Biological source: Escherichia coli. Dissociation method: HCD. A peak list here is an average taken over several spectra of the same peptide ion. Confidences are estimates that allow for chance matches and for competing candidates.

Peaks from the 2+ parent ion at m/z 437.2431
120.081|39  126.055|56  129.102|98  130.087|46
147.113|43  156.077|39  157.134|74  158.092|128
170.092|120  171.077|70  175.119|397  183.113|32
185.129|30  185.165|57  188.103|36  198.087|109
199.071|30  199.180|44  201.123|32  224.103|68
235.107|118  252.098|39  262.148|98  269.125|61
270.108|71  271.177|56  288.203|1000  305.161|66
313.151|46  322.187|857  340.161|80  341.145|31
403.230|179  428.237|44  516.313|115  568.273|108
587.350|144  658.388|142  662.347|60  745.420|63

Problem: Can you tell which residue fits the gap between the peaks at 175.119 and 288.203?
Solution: A difference of 113.084 is observed; it matches leucine or isoleucine (L/I), residue mass 113.084.

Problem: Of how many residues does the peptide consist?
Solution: Peptide length = 8 residues.

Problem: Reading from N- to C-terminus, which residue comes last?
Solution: Arginine (R)

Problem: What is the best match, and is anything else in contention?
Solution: QSAAIDLR
Chance of being right: 99%

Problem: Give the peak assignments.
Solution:
288.20,y2
175.12,y1
403.23,y3
587.35,y5
658.39,y6
158.09,y1-NH3
516.31,y4
198.09,b2-H2O
568.27,b6-H2O
340.16,b4-H2O
157.13,internal AI-CO
270.11,b3-NH3
745.42,y7
269.13,b3-H2O
271.18,y2-NH3
428.24,parent-H2O++
188.10,a2
341.15,b4-NH3
185.13,internal AI
199.07,b2-NH3

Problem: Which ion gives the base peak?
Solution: Ion: y2. m/z: 288.203. Corresponds to the last 2 residues (LR), charge 1+.

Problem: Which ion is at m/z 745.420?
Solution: The peak at m/z 745.420 is the ion y7, which here means the last 7 residues (SAAIDLR), charge 1+.